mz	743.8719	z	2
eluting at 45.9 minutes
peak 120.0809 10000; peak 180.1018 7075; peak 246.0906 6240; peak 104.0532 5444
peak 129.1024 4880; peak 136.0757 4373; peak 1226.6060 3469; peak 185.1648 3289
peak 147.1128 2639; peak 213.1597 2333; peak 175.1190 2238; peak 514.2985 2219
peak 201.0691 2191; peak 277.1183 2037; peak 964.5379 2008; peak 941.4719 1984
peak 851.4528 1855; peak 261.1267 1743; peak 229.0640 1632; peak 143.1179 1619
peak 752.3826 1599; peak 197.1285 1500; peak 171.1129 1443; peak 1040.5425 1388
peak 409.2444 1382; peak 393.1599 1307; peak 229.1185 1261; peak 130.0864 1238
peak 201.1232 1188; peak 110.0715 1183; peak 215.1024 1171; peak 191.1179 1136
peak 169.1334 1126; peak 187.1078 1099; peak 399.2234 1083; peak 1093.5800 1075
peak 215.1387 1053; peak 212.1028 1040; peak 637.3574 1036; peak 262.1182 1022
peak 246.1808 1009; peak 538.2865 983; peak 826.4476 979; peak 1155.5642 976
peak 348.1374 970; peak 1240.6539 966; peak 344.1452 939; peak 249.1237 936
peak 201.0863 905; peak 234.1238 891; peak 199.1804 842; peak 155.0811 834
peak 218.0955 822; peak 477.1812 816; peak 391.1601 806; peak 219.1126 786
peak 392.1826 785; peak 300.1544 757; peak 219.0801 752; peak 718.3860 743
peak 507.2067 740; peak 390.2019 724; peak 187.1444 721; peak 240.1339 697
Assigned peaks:
| m/z | ion |
|---|---|
| 175.12 | y1+ |
| 826.45 | y6+ |
| 941.47 | y7+ |
| 1040.54 | y8+ |
| 1155.56 | y9+ |
| 1226.61 | y10+ |
| 261.13 | b2+ |
| 197.13 | b2-CH4SO+ |
| 344.15 | int. VDE |
| 390.20 | int. EFL |
| 104.05 | imm(M) |
| 120.08 | imm(F) |
| 136.08 | imm(Y) |
Assignment: LM[Oxidation]ADVDEFLYVR 0.90
Modified residues: oxidation on M2
Molecular formula: C67H103N15O21S
Monoisotopic mass: 1485.7174 Da
Explained intensity: 31%
Taxon: Roseburia intestinalis
Measured neutral mass: 1485.729 Da
Order not fixed by the main ion series: L1-M2, E7-V11
Looks chimeric with: MNFELVDVEYVK (2+), giving y1+ 147.11, b2+ 246.09, y2+ 246.18, b3+ 393.16, y3+ 409.24, y4+ 538.29, y5+ 637.36, y6+ 752.38, y7+ 851.45, y8+ 964.54, y9+ 1093.58, y10+ 1240.65

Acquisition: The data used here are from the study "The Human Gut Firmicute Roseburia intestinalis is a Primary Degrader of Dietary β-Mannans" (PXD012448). organism=Roseburia intestinalis L1-82. The study asks how the gut Firmicute Roseburia intestinalis degrades dietary β-mannans. Cultures grown on YCFA with glucose or acetylated galactoglucomannan (AcGGM) as sole carbon source were compared by label-free proteomics of gel-fractionated proteins. Experimental condition: strain: L1-82; genome: PRJNA30005; medium: YCFA with 0.5% acetylated galactoglucomannan; time: mid-exponential phase. Proteolysis was carried out with trypsin. The measurements used Q Exactive as the mass spectrometer and HCD for fragmentation.